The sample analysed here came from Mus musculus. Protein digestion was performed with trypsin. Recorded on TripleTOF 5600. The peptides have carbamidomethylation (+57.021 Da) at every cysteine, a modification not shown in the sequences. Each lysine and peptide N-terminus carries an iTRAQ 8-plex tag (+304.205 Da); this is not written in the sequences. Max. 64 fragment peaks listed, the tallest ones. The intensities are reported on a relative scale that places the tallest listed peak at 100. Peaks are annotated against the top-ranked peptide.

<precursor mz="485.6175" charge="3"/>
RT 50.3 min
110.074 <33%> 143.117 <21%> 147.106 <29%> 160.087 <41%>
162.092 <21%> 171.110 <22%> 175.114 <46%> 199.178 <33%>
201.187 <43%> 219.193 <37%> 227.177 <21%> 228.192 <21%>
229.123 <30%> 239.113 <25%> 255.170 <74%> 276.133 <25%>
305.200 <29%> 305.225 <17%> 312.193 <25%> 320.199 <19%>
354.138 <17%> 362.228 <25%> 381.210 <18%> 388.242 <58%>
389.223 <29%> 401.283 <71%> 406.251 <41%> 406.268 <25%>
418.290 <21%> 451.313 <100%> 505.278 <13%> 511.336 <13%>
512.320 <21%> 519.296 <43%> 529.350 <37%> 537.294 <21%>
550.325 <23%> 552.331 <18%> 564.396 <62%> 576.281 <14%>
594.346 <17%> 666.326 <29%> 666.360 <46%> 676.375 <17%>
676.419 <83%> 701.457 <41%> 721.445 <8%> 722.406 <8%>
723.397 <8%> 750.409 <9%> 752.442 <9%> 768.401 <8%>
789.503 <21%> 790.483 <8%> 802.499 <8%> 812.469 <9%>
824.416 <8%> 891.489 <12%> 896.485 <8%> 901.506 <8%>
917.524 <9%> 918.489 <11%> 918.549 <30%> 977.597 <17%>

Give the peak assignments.
529.350 -> y4 | 676.419 -> y5 | 789.503 -> y6 | 918.549 -> y7 | 406.268 -> b1 | 511.336 -> y4-H2O | 512.320 -> y4-NH3 | 519.296 -> b2-H2O | 389.223 -> int. IFQ

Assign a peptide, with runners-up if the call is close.
TMEIFQLLR - 0.99

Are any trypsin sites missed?
Count: 0.

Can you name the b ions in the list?
b1.

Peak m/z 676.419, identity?
The ion at m/z 676.419 is y5, corresponding to the last 5 residues (FQLLR), charge 1+.